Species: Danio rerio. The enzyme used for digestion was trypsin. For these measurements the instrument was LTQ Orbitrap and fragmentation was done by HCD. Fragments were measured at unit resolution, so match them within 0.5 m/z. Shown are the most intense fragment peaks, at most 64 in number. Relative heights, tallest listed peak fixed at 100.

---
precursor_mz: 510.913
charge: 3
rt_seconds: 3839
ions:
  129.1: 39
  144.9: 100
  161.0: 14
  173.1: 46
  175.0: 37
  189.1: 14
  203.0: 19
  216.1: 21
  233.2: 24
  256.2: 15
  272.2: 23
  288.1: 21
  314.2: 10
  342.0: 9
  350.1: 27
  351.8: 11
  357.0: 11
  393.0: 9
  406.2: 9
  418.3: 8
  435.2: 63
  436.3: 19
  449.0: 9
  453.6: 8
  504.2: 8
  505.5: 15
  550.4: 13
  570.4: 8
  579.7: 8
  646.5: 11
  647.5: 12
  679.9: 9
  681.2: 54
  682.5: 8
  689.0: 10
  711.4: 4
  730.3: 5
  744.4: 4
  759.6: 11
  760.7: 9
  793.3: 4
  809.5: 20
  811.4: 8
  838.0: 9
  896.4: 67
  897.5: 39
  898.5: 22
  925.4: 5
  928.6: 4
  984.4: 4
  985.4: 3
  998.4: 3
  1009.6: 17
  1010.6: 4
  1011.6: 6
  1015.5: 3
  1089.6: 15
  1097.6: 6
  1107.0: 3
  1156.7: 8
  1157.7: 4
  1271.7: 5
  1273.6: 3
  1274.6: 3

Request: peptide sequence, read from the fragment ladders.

Neutral precursor mass: 1529.717 Da, from m/z 510.913 at charge 3+.

In the y series, reading runs from the C-terminus and begins at water plus a proton (19.018):
y1 175.0: +156.0 = R
y2 272.2: +97.2 = P
y3 435.2: +163.0 = Y
y4 550.4: +115.2 = D
y5 681.2: +130.8 = M
y6 809.5: +128.3 = K/Q
y7 896.4: +86.9 = S
y8 1009.6: +113.2 = L/I
y9 1156.7: +147.1 = F
y10 1271.7: +115.0 = D
Delta (MH+ - last y): 259.0 = a gap consistent with C(+57.02) + V, or K/Q + M

Putting the steps together: <259.0>DFLS(K/Q)MDYPR. This is not a full sequence. L stands for leucine or isoleucine, which have the same mass.

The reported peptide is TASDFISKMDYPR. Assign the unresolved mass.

259.0: TAS, 259.117 by calculation
The whole peptide comes to 1529.718 Da, against 1529.717 measured.

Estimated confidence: 0.99
Assigned peaks: b2 = 173.1; y1 = 175.0; y2 = 272.2; y3-NH3 = 418.3; y3 = 435.2; y3 isotope = 436.3; y7^2 = 449.0; y11^3 = 453.6; b5-H2O = 504.2; y8^2 = 505.5; y4 = 550.4; y11^2 = 679.9; y5 = 681.2; y6 = 809.5; y7 = 896.4; y7 isotope = 897.5; y8 = 1009.6; y8 isotope = 1010.6; y9 = 1156.7; y9 isotope = 1157.7; y10 = 1271.7